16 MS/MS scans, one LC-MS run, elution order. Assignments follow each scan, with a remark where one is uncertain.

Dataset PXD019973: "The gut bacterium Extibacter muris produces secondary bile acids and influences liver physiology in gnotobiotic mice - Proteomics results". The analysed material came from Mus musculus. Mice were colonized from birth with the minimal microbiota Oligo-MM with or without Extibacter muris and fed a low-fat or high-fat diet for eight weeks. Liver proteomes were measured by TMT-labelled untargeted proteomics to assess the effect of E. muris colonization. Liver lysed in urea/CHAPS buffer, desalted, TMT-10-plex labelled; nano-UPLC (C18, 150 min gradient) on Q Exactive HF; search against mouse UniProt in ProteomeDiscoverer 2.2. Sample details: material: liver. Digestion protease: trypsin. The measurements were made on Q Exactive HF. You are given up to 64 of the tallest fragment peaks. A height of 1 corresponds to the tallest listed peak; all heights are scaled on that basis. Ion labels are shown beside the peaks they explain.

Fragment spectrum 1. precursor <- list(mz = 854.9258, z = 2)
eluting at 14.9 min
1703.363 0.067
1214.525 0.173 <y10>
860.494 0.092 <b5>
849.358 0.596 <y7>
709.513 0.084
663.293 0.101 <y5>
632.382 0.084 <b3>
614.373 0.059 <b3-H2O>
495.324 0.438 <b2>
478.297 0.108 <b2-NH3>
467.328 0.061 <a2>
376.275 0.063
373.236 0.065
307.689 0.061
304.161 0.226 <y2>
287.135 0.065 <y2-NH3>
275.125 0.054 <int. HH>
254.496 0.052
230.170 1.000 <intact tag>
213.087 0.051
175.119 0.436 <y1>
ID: [TMT6plex]-KHHLDGETEEER
Assignment confidence: 90%
Lower-ranked matches: none in contention
Source protein: Glutathione S-transferase Mu 1 (Gstm1, P10649)

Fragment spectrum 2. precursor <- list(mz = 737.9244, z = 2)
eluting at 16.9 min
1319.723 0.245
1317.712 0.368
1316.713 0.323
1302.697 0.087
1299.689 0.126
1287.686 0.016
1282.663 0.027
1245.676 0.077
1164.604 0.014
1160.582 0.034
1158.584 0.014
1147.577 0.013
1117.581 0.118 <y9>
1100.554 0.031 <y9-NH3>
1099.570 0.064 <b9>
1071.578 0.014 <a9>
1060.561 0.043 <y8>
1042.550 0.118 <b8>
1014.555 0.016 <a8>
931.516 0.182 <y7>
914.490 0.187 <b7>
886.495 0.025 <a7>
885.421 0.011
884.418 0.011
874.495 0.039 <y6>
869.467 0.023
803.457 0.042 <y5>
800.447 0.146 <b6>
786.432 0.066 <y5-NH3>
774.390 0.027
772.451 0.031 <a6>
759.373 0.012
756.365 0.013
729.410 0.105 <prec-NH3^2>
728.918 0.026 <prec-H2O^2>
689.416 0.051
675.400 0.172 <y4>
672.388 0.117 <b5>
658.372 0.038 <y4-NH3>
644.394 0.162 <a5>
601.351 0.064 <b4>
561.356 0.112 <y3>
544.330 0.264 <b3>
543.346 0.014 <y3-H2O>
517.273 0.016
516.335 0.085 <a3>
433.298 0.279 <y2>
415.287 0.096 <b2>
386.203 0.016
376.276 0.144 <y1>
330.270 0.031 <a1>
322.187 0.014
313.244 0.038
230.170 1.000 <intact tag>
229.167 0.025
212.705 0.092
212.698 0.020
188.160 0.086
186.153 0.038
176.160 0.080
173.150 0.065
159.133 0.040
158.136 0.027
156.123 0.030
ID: K[TMT6plex]GEGAQNQGK[TMT6plex]
Assignment confidence: 95%
Lower-ranked matches: none in contention
Source protein: Ribosome-binding protein 1 (Rrbp1, Q99PL5)

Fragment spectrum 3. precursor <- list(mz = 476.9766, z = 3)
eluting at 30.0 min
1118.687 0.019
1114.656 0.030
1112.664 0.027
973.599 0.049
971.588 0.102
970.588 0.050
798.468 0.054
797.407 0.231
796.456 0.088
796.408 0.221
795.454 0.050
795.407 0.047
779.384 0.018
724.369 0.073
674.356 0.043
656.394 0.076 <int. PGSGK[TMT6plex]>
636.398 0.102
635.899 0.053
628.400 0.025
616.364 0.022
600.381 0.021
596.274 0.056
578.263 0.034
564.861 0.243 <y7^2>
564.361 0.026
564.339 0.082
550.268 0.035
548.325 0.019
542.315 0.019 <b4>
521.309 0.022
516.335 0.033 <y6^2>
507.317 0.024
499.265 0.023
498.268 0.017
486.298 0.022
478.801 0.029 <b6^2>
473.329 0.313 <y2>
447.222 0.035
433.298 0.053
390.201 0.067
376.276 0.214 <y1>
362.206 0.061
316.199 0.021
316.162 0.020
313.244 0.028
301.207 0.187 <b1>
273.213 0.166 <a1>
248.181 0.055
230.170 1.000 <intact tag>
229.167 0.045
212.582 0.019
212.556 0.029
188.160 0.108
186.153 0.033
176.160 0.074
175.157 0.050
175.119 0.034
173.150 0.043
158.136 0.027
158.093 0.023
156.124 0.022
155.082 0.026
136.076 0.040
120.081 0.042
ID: [TMT6plex]-APGSGK[TMT6plex]PK[TMT6plex]
Assignment confidence: 98%
Lower-ranked matches: none in contention
Source protein: Tricarboxylate transport protein, mitochondrial (Slc25a1, Q8JZU2)

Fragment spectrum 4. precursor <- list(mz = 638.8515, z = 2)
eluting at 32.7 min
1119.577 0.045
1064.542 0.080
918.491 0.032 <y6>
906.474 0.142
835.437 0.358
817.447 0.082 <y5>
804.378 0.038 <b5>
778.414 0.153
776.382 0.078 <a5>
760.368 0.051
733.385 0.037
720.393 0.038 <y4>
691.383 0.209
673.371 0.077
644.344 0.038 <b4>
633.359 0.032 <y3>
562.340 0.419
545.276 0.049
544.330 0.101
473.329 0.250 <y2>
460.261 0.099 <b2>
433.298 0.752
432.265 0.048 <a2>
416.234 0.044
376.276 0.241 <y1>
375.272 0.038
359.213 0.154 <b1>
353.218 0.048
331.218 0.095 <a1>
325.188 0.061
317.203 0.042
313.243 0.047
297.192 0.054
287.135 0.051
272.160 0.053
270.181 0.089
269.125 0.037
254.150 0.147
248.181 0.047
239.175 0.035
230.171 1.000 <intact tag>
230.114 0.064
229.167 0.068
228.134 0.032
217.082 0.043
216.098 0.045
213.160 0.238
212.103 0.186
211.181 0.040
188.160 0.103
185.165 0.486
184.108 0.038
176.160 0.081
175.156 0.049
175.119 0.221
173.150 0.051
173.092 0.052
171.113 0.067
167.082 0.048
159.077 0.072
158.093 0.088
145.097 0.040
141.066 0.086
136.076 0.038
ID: [TMT6plex]-ETPSC[Carbamidomethyl]PK[TMT6plex]
Assignment confidence: 85%
Lower-ranked matches: another sequence or form 15%
Source protein: Mitochondrial antiviral-signaling protein (Mavs, Q8VCF0)

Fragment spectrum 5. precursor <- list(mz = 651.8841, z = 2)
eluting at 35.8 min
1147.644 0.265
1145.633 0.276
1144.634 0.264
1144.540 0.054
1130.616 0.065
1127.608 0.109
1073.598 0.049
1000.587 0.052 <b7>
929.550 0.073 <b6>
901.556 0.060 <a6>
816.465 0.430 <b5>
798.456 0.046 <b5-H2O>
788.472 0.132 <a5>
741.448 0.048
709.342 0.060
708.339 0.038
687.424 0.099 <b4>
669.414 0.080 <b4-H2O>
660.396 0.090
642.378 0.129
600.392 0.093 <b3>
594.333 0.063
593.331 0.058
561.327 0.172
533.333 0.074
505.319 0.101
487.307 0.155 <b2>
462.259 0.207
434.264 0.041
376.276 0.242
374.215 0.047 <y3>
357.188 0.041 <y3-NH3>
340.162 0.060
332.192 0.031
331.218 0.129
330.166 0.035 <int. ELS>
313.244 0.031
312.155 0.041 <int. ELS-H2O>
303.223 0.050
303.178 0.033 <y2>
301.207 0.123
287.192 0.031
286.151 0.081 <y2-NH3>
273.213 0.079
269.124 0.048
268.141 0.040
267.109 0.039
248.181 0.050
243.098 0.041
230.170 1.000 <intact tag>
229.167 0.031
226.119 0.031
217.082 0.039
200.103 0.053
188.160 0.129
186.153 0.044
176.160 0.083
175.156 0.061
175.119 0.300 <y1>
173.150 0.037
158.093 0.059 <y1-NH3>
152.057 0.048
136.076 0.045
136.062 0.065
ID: [TMT6plex]-KELSEIAQR
Assignment confidence: 65%
Lower-ranked matches: K[TMT6plex]ELSEIAQR 25%
The site of the modification is ambiguous.
Source protein: Fructose-bisphosphate aldolase B (Aldob, Q91Y97)

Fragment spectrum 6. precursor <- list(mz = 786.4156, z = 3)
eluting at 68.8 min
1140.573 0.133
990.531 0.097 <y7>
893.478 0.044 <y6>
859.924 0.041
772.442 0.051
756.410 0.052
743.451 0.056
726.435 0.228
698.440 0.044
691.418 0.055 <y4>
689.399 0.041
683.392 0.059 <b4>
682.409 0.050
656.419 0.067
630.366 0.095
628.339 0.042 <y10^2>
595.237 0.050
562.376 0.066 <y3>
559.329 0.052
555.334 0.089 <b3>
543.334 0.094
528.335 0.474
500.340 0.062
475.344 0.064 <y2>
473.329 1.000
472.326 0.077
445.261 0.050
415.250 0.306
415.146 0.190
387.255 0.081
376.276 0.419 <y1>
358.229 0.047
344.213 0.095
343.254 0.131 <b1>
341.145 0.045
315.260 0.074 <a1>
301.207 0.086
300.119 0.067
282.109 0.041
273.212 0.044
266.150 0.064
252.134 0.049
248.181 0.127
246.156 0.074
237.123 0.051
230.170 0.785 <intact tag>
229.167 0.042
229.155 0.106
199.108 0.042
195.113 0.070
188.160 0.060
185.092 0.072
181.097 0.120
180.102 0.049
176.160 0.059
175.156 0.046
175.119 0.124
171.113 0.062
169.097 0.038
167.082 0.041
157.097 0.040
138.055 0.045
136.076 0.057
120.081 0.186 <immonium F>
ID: [TMT6plex]-IPN[Deamidated]QFQGSPPAPSDESVK[TMT6plex]
Assignment confidence: 95%
Lower-ranked matches: none in contention
Source protein: Heme-binding protein 1 (Hebp1, Q9R257)

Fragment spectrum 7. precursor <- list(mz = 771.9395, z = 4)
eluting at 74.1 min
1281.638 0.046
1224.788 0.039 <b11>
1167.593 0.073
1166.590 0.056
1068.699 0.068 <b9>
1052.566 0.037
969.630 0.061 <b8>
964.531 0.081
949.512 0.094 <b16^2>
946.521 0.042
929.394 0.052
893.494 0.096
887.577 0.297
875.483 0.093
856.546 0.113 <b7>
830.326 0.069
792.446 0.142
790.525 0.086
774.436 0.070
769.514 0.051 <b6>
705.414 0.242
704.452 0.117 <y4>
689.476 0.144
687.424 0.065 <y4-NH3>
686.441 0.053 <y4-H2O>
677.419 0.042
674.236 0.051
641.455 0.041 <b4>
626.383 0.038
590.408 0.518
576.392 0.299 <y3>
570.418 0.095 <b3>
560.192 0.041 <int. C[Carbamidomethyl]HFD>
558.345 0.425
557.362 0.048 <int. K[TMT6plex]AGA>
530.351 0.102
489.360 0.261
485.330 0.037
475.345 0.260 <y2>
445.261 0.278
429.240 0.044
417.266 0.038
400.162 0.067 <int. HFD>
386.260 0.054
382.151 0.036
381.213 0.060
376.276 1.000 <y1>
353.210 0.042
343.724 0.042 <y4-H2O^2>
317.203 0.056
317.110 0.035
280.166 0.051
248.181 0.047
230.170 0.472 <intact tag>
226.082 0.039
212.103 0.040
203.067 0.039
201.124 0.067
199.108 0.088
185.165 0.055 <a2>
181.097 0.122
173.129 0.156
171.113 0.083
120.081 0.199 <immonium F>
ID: LVK[TMT6plex]AGASIVGVNC[Carbamidomethyl]HFDPSVSLQTVK[TMT6plex]
Assignment confidence: 99%
Lower-ranked matches: none in contention
Source protein: Betaine--homocysteine S-methyltransferase 1 (Bhmt, O35490)

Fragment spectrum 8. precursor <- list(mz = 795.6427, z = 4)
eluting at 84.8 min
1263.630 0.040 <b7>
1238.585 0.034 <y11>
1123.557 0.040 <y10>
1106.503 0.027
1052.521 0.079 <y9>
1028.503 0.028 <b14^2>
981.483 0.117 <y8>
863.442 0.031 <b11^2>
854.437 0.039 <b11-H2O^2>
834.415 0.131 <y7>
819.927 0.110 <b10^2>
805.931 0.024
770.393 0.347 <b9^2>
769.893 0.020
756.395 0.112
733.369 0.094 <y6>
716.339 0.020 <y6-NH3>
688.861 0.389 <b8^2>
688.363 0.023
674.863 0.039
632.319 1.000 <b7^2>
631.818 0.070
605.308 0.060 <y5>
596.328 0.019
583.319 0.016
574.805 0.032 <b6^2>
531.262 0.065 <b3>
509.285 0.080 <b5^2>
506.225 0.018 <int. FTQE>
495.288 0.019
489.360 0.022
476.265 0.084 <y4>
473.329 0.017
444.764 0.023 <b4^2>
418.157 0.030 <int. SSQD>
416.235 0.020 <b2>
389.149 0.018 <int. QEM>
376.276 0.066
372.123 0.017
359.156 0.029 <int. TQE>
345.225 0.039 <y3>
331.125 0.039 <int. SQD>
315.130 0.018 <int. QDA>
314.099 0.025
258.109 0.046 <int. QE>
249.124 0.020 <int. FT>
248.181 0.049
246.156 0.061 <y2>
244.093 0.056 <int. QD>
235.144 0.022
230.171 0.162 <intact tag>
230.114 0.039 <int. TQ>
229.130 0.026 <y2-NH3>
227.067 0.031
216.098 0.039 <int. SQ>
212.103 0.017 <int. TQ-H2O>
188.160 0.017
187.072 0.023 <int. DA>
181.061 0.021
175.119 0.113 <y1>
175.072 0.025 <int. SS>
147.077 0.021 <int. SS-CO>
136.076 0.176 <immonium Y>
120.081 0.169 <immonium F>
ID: [TMT6plex]-GEDK[TMT6plex]EMDIYVSSQDAAFTQEMVAR at M+1
Assignment confidence: 99%
Lower-ranked matches: none in contention
Source protein: Aldehyde oxidase 3 (Aox3, G3X982)

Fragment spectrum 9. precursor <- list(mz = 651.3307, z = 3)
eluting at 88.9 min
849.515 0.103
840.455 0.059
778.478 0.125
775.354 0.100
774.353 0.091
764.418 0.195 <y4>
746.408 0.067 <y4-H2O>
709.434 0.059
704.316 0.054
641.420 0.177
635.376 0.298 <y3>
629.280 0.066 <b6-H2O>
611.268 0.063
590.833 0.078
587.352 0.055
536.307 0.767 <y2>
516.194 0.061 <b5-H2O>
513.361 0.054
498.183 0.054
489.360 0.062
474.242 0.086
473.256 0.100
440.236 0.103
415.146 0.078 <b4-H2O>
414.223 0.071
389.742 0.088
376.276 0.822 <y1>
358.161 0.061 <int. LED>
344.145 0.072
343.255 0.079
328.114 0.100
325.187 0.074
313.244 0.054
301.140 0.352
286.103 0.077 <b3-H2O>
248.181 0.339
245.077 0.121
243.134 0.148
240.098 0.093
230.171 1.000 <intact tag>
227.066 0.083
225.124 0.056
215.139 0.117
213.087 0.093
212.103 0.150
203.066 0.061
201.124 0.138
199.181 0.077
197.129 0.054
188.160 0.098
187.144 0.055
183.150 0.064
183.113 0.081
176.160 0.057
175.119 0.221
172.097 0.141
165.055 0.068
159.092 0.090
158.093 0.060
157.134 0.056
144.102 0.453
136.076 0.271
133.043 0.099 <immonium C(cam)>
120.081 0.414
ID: TSDETLLEDAIEVC[Carbamidomethyl]K[TMT6plex]
Assignment confidence: 90%
Lower-ranked matches: none in contention
Source protein: Ubiquitin carboxyl-terminal hydrolase isozyme L3 (Uchl3, Q9JKB1)

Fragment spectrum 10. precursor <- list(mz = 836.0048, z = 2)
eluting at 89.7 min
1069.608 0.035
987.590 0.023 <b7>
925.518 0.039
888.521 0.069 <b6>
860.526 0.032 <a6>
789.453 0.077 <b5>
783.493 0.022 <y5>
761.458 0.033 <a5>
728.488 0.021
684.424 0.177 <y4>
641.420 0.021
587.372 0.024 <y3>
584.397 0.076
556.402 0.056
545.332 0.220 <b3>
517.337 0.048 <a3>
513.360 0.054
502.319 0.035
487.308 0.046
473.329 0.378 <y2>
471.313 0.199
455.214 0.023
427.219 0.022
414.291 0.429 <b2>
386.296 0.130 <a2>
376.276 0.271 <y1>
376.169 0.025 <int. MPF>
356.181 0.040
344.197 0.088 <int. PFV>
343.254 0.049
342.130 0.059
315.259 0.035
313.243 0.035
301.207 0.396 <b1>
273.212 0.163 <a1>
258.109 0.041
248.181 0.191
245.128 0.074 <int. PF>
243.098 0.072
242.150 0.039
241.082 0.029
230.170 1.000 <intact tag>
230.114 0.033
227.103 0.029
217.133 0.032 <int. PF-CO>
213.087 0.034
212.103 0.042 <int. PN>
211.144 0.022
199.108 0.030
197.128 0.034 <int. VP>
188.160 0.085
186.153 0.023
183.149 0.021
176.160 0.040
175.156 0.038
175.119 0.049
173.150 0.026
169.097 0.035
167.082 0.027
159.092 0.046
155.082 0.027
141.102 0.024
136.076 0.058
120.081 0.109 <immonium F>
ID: [TMT6plex]-ALMPFVVPNPK[TMT6plex]
Assignment confidence: 99%
Lower-ranked matches: none in contention
Source protein: Fumarylacetoacetase (Fah, P35505)

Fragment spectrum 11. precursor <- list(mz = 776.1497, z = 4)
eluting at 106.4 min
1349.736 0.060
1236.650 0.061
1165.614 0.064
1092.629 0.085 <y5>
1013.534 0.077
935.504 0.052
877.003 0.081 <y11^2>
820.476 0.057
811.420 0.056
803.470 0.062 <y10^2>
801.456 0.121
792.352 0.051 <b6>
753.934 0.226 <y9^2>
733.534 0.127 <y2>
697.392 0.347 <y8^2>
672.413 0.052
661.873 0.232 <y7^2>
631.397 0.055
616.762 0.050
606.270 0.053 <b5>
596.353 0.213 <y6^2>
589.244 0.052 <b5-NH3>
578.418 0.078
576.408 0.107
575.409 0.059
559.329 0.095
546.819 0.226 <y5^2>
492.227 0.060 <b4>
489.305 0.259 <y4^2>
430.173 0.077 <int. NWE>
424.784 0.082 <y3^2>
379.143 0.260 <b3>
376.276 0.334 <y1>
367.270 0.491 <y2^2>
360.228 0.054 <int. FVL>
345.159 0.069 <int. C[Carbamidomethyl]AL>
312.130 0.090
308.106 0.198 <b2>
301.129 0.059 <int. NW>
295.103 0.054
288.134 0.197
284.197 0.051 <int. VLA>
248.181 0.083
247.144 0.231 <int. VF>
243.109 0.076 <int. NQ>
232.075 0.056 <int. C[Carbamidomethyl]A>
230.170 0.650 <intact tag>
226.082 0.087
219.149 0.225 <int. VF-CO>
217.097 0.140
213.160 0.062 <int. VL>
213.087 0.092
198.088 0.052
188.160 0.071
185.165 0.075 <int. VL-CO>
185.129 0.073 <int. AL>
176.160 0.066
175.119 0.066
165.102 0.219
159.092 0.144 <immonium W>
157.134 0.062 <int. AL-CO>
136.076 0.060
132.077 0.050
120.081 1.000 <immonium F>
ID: FC[Carbamidomethyl]ALNWENQSVFVLAMVDEDK[TMT6plex]K[TMT6plex]
Assignment confidence: 99%
Lower-ranked matches: none in contention
Source protein: Regucalcin (Rgn, Q64374)

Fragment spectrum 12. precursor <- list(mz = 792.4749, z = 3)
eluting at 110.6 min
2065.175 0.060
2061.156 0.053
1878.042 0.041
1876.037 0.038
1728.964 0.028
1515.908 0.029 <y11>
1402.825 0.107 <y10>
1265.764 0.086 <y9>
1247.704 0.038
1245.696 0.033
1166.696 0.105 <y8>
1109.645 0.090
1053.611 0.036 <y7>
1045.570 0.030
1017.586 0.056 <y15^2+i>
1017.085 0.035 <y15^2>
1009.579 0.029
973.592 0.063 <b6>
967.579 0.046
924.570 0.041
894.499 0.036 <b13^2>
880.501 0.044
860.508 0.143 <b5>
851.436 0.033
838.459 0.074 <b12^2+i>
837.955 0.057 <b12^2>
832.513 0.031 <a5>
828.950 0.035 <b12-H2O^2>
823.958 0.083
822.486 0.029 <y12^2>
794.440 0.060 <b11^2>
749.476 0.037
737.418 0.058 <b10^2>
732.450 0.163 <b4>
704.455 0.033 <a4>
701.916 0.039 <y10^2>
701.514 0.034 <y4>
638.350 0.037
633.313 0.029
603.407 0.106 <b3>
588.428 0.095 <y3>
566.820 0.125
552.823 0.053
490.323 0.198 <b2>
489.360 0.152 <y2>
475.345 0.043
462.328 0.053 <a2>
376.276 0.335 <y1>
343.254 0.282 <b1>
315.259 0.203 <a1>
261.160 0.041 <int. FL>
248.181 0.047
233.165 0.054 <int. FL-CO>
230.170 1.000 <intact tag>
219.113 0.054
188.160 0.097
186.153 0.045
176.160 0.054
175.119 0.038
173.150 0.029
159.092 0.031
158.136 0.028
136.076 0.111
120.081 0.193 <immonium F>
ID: [TMT6plex]-LFLEQIHVLENSLVLK[TMT6plex] with a sodium ion in place of a proton (+21.982 Da) (unlocalised)
Assignment confidence: 90%
Lower-ranked matches: none in contention

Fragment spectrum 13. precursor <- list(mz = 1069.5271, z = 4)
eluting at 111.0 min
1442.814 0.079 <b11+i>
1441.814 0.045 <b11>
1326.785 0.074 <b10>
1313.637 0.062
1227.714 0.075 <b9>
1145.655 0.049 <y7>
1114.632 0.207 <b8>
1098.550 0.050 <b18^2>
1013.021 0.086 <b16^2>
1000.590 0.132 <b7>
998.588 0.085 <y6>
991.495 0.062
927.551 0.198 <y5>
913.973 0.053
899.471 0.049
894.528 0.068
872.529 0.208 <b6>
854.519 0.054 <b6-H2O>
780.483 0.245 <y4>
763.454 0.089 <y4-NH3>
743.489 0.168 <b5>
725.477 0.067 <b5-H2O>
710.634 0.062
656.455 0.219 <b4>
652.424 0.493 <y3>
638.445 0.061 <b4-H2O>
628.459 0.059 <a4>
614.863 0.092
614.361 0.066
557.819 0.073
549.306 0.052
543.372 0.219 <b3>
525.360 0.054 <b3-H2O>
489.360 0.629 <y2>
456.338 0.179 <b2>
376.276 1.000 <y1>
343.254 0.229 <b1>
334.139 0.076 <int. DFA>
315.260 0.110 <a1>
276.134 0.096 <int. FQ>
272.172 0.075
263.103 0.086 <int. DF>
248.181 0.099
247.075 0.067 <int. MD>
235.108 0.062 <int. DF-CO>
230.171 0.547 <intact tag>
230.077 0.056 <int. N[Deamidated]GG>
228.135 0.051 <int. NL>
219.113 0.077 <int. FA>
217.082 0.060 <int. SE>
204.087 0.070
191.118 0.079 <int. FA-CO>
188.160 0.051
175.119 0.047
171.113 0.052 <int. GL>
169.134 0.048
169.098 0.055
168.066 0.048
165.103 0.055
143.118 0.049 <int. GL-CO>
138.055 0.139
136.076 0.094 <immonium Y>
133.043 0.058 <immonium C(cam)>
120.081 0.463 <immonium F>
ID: [TMT6plex]-LISLSEQNLVDC[Carbamidomethyl]SHAQGNQGC[Carbamidomethyl]N[Deamidated]GGLMDFAFQYIK[TMT6plex] at M+1
Assignment confidence: 55%
Lower-ranked matches: [TMT6plex]-LISLSEQNLVDC[Carbamidomethyl]SHAQGNQGC[Carbamidomethyl]NGGLMDFAFQYIK[TMT6plex] at M+2 30%; another sequence or form 15%
Deamidation and a 13C precursor both add about 1 Da.
Source protein: Procathepsin L (Ctsl, P06797)

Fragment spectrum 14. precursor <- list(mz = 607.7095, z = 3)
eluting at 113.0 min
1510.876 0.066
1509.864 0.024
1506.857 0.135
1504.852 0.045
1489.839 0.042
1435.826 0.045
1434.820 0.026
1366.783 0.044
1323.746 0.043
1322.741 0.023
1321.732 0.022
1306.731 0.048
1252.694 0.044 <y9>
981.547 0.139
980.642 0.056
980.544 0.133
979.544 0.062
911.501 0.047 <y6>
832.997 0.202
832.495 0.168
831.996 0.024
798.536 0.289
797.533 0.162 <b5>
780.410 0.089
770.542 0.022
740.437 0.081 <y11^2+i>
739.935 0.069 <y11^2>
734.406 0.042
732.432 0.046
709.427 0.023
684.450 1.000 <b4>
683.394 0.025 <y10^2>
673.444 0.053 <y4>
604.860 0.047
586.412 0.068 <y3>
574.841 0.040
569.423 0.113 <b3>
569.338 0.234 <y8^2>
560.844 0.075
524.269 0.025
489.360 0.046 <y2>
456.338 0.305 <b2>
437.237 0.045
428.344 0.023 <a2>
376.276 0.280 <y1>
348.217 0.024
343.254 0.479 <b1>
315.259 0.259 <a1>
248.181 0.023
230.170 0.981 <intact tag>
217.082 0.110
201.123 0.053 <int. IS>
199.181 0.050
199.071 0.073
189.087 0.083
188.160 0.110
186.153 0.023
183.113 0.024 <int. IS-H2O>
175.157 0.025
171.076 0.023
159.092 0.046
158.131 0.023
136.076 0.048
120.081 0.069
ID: [TMT6plex]-IILDLISESPIK[TMT6plex] plus a sodium ion in place of a proton (+21.982 Da), site not determined
Assignment confidence: 90%
Lower-ranked matches: none in contention
Source protein: Heterogeneous nuclear ribonucleoprotein K (Hnrnpk, P61979)

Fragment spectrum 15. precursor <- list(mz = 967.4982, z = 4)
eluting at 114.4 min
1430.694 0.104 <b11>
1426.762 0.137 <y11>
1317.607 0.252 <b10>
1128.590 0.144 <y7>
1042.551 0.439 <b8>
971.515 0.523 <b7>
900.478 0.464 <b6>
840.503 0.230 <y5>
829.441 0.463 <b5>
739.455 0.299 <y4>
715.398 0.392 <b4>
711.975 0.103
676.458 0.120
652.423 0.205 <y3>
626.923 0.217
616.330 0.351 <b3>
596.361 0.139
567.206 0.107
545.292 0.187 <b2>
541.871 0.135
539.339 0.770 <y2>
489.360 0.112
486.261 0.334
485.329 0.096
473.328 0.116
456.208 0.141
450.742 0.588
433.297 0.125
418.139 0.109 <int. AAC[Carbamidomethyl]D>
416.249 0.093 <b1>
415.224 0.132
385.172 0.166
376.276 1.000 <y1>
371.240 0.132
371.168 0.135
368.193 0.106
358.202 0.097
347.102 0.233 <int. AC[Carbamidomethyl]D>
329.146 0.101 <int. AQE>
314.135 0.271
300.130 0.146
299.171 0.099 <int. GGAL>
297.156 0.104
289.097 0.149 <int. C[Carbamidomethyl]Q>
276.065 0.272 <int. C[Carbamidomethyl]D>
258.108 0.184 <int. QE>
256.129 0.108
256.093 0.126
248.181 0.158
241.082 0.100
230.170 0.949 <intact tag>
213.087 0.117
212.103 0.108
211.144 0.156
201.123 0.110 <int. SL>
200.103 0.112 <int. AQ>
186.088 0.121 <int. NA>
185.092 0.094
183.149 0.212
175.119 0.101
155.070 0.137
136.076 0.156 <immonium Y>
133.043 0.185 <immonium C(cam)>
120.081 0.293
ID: [TMT6plex]-WEAVNAAAC[Carbamidomethyl]DLAQEVAGGGGALVAGGIC[Carbamidomethyl]QTSLYK[TMT6plex] at M+1
Assignment confidence: 98%
Lower-ranked matches: none in contention
Source protein: S-methylmethionine--homocysteine S-methyltransferase BHMT2 (Bhmt2, Q91WS4)

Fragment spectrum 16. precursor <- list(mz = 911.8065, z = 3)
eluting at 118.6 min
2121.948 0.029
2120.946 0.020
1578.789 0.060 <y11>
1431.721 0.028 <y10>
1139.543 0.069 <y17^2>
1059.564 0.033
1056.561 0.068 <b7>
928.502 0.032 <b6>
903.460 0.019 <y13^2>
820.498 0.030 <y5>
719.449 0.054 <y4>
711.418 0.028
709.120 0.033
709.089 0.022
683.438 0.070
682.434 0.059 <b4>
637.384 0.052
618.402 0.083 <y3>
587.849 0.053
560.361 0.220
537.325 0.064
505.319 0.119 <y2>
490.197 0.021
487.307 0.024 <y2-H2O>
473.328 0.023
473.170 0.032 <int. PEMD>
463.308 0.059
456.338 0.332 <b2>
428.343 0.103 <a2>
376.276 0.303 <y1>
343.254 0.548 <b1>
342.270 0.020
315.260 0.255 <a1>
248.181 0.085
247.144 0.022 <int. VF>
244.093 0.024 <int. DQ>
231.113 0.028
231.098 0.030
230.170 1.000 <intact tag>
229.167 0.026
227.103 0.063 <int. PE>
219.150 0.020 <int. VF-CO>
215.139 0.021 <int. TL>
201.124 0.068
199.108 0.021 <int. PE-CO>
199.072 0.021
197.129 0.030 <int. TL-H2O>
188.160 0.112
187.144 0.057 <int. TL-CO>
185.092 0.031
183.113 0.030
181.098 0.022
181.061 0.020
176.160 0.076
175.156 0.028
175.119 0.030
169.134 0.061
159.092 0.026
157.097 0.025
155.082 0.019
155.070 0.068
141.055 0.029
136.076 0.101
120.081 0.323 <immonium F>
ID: [TMT6plex]-LIPEMDQVFTEVEMTTLEK[TMT6plex] with a sodium ion in place of a proton (+21.982 Da); the site is not settled
Assignment confidence: 90%
Lower-ranked matches: none in contention
Source protein: Hypoxia up-regulated protein 1 (Hyou1, Q9JKR6)